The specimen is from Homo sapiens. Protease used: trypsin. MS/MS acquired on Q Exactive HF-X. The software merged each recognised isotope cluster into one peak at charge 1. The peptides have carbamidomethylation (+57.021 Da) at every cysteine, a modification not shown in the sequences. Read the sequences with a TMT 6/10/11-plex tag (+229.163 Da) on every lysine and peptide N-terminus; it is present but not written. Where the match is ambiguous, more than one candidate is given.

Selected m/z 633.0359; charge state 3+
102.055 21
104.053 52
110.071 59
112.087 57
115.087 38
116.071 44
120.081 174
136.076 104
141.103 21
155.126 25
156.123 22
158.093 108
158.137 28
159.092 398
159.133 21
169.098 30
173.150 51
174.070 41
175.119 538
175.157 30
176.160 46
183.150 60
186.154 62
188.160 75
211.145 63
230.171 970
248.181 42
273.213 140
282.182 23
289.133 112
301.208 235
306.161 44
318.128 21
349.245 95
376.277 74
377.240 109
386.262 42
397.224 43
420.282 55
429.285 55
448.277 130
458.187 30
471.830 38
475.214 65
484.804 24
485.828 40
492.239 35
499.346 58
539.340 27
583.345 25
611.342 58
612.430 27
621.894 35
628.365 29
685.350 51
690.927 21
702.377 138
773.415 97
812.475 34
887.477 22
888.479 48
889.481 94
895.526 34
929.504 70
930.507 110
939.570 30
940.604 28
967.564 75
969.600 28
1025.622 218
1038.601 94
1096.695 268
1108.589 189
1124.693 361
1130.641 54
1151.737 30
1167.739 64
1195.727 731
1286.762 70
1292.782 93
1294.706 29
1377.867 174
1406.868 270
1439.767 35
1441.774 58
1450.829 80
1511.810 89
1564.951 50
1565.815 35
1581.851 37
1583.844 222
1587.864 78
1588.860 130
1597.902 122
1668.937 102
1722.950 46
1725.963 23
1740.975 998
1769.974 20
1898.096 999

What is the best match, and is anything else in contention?
- AFYKGVAPLWMR (confidence 99%)

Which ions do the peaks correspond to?
mz,ion
104.053,immonium M
112.087,immonium R-NH3
120.081,immonium F
136.076,immonium Y
158.093,y1-NH3+
159.092,immonium W
175.119,y1+
230.171,tag ion
273.213,a1+
282.182,internal-APL
289.133,y2-NH3+
301.208,b1+
306.161,y2+
397.224,internal-PLW
420.282,a2+
448.277,b2+
475.214,y3-NH3+
484.804,b4++
492.239,y3+
583.345,a3+
611.342,b3+
685.350,y5-NH3+
702.377,y5+
773.415,y6+
929.504,y8+
1025.622,b5+
1096.695,a6+
1124.693,b6+
1167.739,a7+
1195.727,b7+
1286.762,y9+
1292.782,b8+

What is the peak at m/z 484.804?
m/z 484.804, ion b4++, the first 4 residues (AFYK), charge 2+.

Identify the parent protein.
Solute carrier family 25 member 3 (SLC25A3, Q00325), residues 215 to 226.

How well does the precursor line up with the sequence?
From the calculated m/z, 633.0356, an error of +0.5 ppm follows.